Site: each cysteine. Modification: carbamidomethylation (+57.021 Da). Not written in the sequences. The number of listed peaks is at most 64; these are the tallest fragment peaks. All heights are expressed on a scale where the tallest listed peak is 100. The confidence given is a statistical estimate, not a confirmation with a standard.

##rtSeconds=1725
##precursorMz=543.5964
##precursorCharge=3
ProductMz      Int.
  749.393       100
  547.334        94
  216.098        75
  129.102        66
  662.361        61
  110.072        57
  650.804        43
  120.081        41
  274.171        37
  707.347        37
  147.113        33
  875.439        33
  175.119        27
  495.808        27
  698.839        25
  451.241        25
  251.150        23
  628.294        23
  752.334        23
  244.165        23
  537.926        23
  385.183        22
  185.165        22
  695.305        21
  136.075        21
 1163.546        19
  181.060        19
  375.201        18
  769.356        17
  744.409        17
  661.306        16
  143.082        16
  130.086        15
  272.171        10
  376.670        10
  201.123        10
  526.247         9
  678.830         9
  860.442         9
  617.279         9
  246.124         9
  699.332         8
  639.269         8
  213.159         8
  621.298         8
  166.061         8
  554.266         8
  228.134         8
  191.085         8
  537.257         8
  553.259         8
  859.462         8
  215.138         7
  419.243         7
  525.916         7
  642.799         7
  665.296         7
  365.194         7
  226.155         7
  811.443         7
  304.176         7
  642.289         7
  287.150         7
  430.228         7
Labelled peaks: {"110.07": "immonium H", "120.08": "immonium F", "129.10": "y1-H2O", "130.09": "y1-NH3", "147.11": "y1", "216.10": "b2", "226.16": "y2-H2O", "244.17": "y2", "251.15": "internal-IH", "274.17": "y4²⁺", "304.18": "internal-FR", "365.19": "internal-IHN", "375.20": "y6²⁺", "376.67": "b7²⁺", "430.23": "y7-H2O²⁺", "537.93": "precursor-NH3³⁺", "547.33": "y4", "642.29": "y11-NH3²⁺", "650.80": "y11²⁺", "662.36": "y5", "695.31": "b6", "698.84": "y12-NH3²⁺", "707.35": "y12²⁺", "749.39": "y6", "752.33": "b7", "1163.55": "y10"}
Putative peptide: SQIHNN(deam)GQSDFRPK, probability 65% / SQIHN(deam)NGQSDFRPK, probability 30%
These differ only in where the modification sits.

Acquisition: Taxon: Homo sapiens. Fragmentation type: HCD.